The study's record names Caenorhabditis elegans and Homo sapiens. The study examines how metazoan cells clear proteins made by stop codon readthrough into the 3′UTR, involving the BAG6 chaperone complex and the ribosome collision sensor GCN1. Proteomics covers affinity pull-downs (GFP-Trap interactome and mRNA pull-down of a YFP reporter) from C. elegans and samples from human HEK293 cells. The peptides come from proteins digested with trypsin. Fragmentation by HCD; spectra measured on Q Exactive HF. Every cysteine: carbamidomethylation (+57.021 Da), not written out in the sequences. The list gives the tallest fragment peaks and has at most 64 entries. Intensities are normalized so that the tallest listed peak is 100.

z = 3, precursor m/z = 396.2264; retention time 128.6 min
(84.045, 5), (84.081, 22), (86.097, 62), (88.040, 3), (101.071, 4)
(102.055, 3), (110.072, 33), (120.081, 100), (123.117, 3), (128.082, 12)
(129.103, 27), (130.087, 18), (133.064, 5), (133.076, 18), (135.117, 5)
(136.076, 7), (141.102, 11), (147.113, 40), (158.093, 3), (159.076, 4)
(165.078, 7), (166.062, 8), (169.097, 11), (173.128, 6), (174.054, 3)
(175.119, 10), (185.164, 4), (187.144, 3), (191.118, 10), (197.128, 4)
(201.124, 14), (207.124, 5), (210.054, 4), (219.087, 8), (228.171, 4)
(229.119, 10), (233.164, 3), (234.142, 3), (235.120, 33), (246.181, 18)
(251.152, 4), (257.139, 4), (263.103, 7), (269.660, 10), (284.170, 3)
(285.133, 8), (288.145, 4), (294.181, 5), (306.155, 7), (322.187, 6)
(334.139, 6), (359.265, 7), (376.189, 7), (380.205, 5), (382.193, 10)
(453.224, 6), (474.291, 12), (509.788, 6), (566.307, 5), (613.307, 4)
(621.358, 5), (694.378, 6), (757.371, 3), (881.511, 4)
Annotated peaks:
ion	m/z
y1+ +K	147.113
y2+ +V	246.181
y3+ +I	359.265
y4+ +D	474.291
y5+ +F	621.358
y7+ +FL	881.511
y8++ +H	509.788
b2+ +AP	169.097
b3+ +H	306.155
b4+ +F	453.224
b5+ +L	566.307
y1-H2O+	129.103
y1-NH3+	130.087
y2-H2O+	228.171
b3-H2O+	288.145
a2+	141.102
int. DI-CO	201.124
int. PH-CO	207.124
int. DI	229.119
int. PH	235.120
int. HF-CO	257.139
int. FD	263.103
int. HF	285.133
int. LFD	376.189
K-NH3 immonium	84.081
L/I immonium	86.097
D immonium	88.040
H immonium	110.072
F immonium	120.081
What it could be:
#1 APHFLFDIVK | 99%
Elemental formula: C59H87N13O13
Theoretical neutral mass: 1185.6546 Da
Precursor mass error: +2.3 ppm